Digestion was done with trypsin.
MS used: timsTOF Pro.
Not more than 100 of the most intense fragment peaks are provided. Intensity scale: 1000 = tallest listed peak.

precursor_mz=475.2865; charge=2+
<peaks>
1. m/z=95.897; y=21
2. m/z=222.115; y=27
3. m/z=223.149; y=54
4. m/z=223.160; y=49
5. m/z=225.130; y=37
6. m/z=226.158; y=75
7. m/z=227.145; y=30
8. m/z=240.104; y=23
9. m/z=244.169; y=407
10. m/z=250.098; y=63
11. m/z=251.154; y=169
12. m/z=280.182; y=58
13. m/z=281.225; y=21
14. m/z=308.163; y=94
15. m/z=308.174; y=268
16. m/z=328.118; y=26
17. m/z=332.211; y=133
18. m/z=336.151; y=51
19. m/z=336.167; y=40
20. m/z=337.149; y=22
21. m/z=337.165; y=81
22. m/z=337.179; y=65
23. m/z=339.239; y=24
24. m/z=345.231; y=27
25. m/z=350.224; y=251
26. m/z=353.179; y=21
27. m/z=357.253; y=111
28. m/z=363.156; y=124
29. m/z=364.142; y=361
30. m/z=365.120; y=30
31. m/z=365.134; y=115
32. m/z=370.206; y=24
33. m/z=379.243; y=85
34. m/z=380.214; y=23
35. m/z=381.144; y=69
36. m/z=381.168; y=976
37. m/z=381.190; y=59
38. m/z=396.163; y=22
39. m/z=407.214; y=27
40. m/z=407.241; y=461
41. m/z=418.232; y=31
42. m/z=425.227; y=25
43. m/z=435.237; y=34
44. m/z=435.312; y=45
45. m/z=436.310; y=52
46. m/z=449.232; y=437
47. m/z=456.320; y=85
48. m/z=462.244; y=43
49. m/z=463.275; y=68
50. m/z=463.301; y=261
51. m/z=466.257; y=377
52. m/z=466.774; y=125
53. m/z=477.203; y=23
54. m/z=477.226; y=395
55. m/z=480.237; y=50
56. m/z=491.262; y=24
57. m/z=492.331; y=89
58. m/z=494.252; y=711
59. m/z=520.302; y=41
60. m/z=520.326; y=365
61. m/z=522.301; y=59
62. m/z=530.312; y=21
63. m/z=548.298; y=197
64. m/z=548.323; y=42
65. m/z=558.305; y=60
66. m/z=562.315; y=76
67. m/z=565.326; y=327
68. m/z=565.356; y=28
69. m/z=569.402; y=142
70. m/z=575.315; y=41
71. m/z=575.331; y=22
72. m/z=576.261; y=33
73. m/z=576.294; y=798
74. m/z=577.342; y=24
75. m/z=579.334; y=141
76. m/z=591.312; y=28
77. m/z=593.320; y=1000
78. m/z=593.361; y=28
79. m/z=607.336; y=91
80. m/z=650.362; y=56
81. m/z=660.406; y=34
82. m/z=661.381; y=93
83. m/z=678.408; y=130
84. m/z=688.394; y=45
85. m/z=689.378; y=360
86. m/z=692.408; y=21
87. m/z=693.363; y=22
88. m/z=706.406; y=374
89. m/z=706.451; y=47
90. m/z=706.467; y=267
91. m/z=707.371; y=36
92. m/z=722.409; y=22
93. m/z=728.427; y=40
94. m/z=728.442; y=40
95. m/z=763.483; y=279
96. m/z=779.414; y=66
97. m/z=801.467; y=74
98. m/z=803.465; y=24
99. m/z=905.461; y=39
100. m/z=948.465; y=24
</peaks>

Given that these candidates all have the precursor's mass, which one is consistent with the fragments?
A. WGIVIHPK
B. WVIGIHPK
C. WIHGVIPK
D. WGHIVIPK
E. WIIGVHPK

D (WGHIVIPK). Matched b and y ions by option: 5 for A, 4 for B, 8 for C, 11 for D and 4 for E.

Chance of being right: 0.99
Assigned peaks:
226.158 → y2-H2O
244.169 → y2
308.174 → int. GHI
339.239 → y3-H2O
353.179 → a3
357.253 → y3
363.156 → b3-H2O
381.168 → b3
407.241 → int. GHIV
456.320 → y4
463.301 → int. HIVI
466.257 → a4
466.774 → parent-NH3++
494.252 → b4
565.326 → a5
569.402 → y5
575.315 → b5-H2O
593.320 → b5
678.408 → a6
688.394 → b6-H2O
706.406 → b6
706.467 → y6
763.483 → y7
803.465 → b7